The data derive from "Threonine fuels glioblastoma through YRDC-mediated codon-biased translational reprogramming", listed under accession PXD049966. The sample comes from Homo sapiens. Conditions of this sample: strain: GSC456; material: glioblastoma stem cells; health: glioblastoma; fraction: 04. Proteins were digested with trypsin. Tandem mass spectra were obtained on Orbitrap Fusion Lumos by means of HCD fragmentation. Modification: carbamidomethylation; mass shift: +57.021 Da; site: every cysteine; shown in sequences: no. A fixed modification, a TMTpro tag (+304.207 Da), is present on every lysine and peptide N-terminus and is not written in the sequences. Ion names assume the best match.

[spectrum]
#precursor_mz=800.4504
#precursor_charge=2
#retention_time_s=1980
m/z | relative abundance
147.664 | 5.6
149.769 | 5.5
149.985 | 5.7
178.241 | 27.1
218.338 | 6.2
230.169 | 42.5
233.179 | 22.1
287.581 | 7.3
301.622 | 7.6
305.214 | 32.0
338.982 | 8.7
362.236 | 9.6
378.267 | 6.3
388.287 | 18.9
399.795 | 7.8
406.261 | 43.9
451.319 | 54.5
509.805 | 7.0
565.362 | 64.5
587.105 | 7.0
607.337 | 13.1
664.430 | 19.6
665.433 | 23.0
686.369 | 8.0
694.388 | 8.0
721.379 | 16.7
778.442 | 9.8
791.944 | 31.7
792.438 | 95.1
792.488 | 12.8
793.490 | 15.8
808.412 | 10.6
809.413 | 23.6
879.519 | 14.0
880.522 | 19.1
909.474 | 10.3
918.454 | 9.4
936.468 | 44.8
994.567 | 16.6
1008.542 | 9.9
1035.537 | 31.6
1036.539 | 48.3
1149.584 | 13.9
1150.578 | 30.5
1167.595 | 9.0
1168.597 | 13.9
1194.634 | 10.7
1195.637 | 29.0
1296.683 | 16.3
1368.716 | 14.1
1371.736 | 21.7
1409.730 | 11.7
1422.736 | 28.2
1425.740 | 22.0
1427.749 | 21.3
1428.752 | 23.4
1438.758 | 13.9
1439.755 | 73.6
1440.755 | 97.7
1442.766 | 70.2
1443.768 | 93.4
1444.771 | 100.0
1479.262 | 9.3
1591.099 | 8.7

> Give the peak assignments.
- 451.319: y1 +K
- 565.362: y2 +N
- 664.430: y3 +V
- 792.488: y4 +Q
- 879.519: y5 +S
- 1194.634: y8 +SNN
- 406.261: b1 +T
- 607.337: b3 +SN
- 721.379: b4 +N
- 808.412: b5 +S
- 936.468: b6 +Q
- 1035.537: b7 +V
- 1149.584: b8 +N
- 918.454: b6-H2O
- 378.267: a1
- 305.214: tag ion

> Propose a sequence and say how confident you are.
TSNNSQVNK (99%)

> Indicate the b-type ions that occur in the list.
b1, b3, b4, b5, b6, b7 and b8.

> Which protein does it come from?
Serine incorporator 1 (SERINC1, Q9NRX5), residues 335 to 343.

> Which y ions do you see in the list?
y1, y2, y3, y4, y5 and y8.

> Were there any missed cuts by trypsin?
None were missed.